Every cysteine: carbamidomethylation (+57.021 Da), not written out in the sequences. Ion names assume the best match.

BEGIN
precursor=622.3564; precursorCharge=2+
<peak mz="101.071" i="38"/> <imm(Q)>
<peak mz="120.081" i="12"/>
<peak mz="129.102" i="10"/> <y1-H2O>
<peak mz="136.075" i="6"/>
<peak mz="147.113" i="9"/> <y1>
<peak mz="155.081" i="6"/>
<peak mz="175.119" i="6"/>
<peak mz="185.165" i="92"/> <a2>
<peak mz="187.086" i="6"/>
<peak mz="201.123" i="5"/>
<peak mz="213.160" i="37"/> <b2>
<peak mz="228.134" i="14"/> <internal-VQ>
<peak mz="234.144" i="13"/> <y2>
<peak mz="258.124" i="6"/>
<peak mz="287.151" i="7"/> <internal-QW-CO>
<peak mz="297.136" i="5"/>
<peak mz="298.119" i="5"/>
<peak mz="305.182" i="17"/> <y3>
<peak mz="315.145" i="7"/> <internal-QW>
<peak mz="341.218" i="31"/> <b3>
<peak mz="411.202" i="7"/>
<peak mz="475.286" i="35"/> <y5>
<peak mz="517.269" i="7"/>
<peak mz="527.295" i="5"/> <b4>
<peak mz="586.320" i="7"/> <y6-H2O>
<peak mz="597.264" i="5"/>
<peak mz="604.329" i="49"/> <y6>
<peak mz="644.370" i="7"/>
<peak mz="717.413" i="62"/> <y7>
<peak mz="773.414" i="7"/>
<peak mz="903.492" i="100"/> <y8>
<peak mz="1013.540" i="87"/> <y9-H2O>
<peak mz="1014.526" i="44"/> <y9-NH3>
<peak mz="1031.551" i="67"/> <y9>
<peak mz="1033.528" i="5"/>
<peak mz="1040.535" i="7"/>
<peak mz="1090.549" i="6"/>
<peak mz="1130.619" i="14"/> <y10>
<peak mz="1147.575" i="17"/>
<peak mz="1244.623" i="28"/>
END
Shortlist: {"IVQWLEGLASK": 0.99}
Modifications: none
Calculated mass: 1242.6972 Da
Error: +0.8 ppm
Measured neutral mass: 1242.698 Da
Stretches of unproven order: G7-L8

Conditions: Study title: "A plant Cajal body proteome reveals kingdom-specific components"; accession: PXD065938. Origin (species): Nicotiana benthamiana. Recorded for this sample: material: leaf nuclear fractions and isolated Cajal bodies; extract: fluorescence-activated sorted nuclei and particles, crosslink reversed; method: label-free, Orbitrap Exploris 480, top20 HCD; pooled peak list. The digestion used trypsin. Multiply charged fragments may be listed at their singly charged m/z, since the data were charge-deconvoluted.